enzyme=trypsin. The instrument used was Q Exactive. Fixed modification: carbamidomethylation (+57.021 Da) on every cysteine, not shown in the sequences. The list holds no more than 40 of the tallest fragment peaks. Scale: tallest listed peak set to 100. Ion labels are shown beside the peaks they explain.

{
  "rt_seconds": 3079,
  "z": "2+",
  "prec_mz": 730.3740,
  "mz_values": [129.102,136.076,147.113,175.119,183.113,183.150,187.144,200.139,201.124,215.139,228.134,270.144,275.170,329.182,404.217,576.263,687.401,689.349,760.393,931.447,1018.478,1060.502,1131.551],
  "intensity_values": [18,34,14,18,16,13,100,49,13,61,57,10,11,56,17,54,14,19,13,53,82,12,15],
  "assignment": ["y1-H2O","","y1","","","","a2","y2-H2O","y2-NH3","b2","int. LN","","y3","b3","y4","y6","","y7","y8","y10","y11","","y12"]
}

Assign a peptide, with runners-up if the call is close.
TLNLSGNAIGDEGAK
Estimated confidence: 0.99
Other contenders: nothing close

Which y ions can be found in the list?
y1, y3, y4, y6, y7, y8, y10, y11 and y12.